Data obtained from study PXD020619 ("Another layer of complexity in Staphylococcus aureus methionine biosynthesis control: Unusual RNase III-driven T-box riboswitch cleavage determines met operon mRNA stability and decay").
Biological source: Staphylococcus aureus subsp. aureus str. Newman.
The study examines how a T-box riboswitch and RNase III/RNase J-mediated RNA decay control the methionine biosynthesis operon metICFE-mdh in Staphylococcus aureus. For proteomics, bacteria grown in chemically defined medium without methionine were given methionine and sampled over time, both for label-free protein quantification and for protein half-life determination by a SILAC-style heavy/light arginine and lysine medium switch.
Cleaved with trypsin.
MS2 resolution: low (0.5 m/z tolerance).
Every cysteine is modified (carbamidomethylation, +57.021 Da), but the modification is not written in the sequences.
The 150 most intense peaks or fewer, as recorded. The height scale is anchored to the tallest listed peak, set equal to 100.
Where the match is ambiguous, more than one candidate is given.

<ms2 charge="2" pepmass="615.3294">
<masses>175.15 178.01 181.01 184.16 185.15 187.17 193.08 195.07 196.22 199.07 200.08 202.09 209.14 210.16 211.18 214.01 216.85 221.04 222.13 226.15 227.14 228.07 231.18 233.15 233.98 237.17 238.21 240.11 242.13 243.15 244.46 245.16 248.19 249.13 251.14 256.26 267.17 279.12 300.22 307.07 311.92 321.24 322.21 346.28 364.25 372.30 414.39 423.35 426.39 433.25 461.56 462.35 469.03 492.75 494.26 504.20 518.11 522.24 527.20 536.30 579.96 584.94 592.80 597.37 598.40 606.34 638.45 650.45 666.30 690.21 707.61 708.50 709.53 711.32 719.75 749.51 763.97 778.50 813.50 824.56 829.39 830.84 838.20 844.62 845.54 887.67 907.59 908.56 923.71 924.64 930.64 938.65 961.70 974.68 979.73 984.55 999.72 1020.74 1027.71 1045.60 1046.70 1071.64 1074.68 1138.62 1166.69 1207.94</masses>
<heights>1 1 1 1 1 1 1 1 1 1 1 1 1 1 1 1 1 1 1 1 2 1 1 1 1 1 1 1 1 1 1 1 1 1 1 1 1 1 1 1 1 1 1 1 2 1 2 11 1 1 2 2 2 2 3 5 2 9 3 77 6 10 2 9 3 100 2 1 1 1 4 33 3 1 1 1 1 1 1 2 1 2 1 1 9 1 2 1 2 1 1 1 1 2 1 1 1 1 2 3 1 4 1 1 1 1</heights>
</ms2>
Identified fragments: [(606.34, "precursor-H2O++"), (536.30, "y(9)++"), (708.50, "y(6)"), (423.35, "y(7)++"), (845.54, "y(7)"), (522.24, "b(5)"), (579.96, "y(10)++"), (504.20, "b(5)-H2O"), (1071.64, "y(9)"), (709.53, "y(6) isotope"), (1045.60, "b(10)"), (1046.70, "b(10) isotope")]
Likeliest peptide: ASPEHPVLVDR[Label:13C(6)15N(4)] [very high, 99%]
Mods: a heavy SILAC label on R11; Calculated monoisotopic mass: 1228.6440 Da; Explained intensity: 73%; Cleavages seen: 5 of 10; From protein: Carbamoyl phosphate synthase large chain (carB, A6QGA4); Species: Staphylococcus aureus; Order not fixed by the main ion series: P3-E4, P6-D10